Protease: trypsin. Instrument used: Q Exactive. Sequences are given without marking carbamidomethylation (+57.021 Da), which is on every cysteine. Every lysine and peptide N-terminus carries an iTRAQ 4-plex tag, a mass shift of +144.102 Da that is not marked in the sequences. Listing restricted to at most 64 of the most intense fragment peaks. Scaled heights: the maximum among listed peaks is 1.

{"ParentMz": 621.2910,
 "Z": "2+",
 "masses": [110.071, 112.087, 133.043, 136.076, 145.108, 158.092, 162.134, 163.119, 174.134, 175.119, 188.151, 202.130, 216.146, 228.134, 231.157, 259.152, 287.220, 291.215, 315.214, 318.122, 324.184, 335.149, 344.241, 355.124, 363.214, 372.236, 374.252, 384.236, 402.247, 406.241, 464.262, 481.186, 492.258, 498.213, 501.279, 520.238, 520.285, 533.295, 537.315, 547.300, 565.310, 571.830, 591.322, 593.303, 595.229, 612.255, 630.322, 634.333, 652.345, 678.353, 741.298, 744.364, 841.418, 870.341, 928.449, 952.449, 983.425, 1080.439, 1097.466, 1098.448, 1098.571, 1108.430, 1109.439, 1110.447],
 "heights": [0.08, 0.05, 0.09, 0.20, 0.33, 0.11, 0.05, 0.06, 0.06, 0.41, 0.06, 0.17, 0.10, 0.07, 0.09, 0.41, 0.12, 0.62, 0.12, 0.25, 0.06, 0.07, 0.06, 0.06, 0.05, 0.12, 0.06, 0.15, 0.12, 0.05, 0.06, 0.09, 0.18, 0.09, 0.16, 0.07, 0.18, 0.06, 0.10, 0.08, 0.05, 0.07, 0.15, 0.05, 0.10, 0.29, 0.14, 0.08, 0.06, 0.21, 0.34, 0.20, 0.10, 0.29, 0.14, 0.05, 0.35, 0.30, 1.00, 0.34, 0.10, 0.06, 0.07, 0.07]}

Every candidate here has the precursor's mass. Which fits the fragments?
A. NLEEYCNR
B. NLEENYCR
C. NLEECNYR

NLEENYCR, option B. Matched b and y fragment ions: 9 for A, 12 for B and 9 for C.

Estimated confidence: almost certain
Annotated peaks:
112.087,imm. R-NH3
133.043,imm. C(cam)
136.076,imm. Y
145.108,intact tag
158.092,y1-NH3
175.119,y1
231.157,a1
259.152,b1
318.122,y2-NH3
335.149,y2
344.241,a2
372.236,b2
481.186,y3-NH3
498.213,y3
501.279,b3
595.229,y4-NH3
612.255,y4
630.322,b4
741.298,y5
744.364,b5
870.341,y6
983.425,y7